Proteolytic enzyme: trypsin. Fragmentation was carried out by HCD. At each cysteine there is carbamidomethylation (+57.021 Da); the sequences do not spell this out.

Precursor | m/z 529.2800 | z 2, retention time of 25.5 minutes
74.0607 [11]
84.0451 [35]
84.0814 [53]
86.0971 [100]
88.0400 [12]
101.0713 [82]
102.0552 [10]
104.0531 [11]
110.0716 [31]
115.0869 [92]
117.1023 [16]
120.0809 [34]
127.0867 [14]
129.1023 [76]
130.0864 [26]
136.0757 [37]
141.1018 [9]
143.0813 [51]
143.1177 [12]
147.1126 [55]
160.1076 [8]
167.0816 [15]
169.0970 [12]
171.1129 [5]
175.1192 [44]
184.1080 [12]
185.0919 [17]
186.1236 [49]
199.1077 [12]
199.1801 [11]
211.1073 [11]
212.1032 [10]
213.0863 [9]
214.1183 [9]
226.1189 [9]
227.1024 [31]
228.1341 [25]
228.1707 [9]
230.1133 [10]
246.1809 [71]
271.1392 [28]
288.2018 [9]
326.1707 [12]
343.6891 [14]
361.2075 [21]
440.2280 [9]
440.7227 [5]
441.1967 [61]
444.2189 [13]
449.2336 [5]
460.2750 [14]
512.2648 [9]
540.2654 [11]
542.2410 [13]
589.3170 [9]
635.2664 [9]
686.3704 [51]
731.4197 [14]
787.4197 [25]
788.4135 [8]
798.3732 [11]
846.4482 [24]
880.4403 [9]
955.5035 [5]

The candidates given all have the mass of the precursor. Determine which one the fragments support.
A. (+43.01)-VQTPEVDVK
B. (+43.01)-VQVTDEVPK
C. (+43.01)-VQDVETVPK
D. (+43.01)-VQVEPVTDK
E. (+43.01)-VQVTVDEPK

A; (+43.01)-VQTPEVDVK. Totals of matched b and y ions: 10 for A, 4 for B, 4 for C, 4 for D and 4 for E.

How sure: 0.99
Peak assignments: 115.0869 = a_1, 101.0713 = imm Q, 129.1023 = y_1-H2O, 246.1809 = y_2, 441.1967 = int(PEVD), 147.1126 = y_1, 84.0814 = imm K-NH3, 143.0813 = b_1, 686.3704 = y_6, 84.0451 = imm E-H2O, 271.1392 = b_2, 130.0864 = y_1-NH3, 787.4197 = y_7, 361.2075 = y_3, 460.2750 = y_4, 343.6891 = y_6^2, 88.0400 = imm D, 326.1707 = int(PEV), 74.0607 = imm T, 540.2654 = int(PEVDV), 102.0552 = imm E, 589.3170 = y_5, 228.1707 = y_2-H2O, 449.2336 = y_8-H2O^2